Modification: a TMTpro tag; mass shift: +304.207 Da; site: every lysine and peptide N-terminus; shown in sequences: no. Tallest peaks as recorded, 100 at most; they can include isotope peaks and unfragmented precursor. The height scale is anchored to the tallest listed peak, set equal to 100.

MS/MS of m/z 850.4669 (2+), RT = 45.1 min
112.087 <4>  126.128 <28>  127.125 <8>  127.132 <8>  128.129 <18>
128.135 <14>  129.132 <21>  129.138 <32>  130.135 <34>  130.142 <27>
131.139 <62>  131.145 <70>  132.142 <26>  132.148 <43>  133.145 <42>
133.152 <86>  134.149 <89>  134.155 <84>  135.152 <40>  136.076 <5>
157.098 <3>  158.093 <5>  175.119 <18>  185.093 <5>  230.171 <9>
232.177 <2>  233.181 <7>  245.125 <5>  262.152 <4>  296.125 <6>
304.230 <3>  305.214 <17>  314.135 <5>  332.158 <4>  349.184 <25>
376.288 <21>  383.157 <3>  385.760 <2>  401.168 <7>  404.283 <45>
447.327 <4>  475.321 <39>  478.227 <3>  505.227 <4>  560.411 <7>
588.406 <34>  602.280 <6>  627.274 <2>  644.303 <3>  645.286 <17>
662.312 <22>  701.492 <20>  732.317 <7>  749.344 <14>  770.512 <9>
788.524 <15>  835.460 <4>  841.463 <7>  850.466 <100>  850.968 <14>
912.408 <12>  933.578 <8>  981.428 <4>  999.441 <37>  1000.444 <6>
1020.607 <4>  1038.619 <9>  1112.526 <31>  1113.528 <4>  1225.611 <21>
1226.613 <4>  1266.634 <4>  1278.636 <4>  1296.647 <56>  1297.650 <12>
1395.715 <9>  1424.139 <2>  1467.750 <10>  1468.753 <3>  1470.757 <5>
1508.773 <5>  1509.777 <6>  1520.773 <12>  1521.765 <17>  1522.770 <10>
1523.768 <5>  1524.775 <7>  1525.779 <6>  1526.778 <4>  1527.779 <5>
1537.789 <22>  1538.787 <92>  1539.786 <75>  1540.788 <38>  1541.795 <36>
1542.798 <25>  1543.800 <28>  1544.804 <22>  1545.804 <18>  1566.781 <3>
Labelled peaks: y1 +R (175.119); y2 +S (262.152); y3 +S (349.184); y4 +E (478.227); y6 +PS (662.312); y7 +S (749.344); y8 +Y (912.408); y9 +S (999.441); y10 +L (1112.526); y11 +L (1225.611); y12 +A (1296.647); b1 +V (404.283); b2 +A (475.321); b3 +L (588.406); b4 +L (701.492); b5 +S (788.524); b7 +YS (1038.619); y1-NH3 (158.093); y2-NH3 (245.125); y3-NH3 (332.158); y6-H2O (644.303); y6-NH3 (645.286); y7-NH3 (732.317); y9-H2O (981.428); y12-H2O (1278.636); b5-H2O (770.512); b6-H2O (933.578); b7-H2O (1020.607); a1 (376.288); a2 (447.327); a3 (560.411); parent-H2O²⁺ (841.463); parent²⁺ (850.466); int SP-CO (157.098); int SP (185.093); int PSE-H2O (296.125); int PSE (314.135); int SPSE (401.168); immonium R-NH3 (112.087); immonium Y (136.076); tag ion (305.214); reporter (126.128); reporter (127.125); reporter (127.132); reporter (128.129); reporter (128.135); reporter (129.132); reporter (129.138); reporter (130.135); reporter (130.142); reporter (131.139); reporter (131.145); reporter (132.142); reporter (132.148); reporter (133.145); reporter (133.152); reporter (134.149); reporter (134.155); reporter (135.152); parent²⁺ iso1 (850.968); y9 iso1 (1000.444); y10 iso1 (1113.528); y11 iso1 (1226.613); y12 iso1 (1297.650)
Best match: VALLSYSPSESSR, 99%
Modifications: only the fixed ones | Elemental formula: C68[13C]7H123N17[15N]2O25 | Theoretical neutral mass: 1698.9113 Da | Bonds covered: 11 of 12 | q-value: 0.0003 | Protein's organism: Mus musculus | Residues the ladder does not order: P8-S9

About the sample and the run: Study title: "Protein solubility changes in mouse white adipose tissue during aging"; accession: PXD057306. The sample is from Mus musculus. The study examines how protein solubility (the insoluble proteome) changes in mouse white adipose tissue with aging. Soluble and insoluble tissue fractions were labeled with 18-plex TMT, pooled into one mix, and analyzed as a series of basic pH reverse phase fractions. The sample: run type: fraction series; material: white adipose tissue; fraction: basic pH reverse phase fraction 40. Digestion was done with trypsin. Precursors were fragmented using HCD; instrument: Q Exactive HF.